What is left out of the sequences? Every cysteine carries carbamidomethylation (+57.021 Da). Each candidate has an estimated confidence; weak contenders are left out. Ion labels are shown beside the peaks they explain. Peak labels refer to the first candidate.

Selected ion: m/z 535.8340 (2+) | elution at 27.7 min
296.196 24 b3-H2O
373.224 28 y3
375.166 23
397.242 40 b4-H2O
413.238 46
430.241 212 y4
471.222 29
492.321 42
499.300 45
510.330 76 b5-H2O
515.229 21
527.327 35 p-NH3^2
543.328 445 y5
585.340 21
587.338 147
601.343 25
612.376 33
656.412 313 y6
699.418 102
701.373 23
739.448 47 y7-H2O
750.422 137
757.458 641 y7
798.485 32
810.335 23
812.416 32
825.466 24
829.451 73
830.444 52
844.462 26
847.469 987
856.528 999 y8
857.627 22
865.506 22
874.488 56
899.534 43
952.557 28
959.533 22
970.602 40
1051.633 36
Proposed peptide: TIVTLIGPTR
Match confidence: secure
Other contenders: none in contention
Modified residues: none
Molecular formula: C48H87N13O14
Error: +3.6 ppm
Explained intensity: 56%
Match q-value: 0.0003
Measured neutral mass: 1069.653 Da

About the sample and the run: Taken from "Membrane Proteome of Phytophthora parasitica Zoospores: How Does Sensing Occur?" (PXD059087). Material from Phytophthora nicotianae was analysed. Recorded for this sample: material: zoospore flagella membrane fraction; time: zoospore stage; medium: V8 liquid medium, then 2% water agar for 7 days, zoospores released in water; extract: membrane-enriched (Mem-PER), SDS-PAGE gel band in-gel tryptic digest. Proteolytic enzyme: trypsin. These spectra were measured on timsTOF Pro.